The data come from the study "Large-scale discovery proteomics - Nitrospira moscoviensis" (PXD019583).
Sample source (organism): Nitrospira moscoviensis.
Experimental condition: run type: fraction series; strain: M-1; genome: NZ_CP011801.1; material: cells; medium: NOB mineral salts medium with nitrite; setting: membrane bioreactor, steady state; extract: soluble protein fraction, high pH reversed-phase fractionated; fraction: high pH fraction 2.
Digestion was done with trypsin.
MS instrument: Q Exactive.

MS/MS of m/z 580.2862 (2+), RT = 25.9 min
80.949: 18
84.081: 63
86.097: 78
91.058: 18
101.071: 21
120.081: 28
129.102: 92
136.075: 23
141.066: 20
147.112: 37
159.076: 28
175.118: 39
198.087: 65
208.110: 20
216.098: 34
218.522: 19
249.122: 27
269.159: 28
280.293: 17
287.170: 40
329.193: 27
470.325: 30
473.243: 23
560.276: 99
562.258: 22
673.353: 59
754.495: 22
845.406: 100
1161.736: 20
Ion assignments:
y1+	175.118
y3+	329.193
y5+	473.243
y6+	560.276
y7+	673.353
y9+	845.406
b2+	159.076
b3+	216.098
b2-H2O+	141.066
b3-H2O+	198.087
imm. L/I	86.097
Proposed sequence: GTGVGDISGSPGR
Certainty: 0.99
Molecular formula: C46H78N16O19 | Calculated mass: 1158.5629 Da | Precursor error: -4.4 ppm | Explained intensity: 51% | Source protein: Uncharacterized protein (NITMOv2_1768, A0A0K2GB67) | Observed mass: 1158.558 Da | Residues the ladder does not order: G1-T2, G5-D6, G9-S10, P11-G12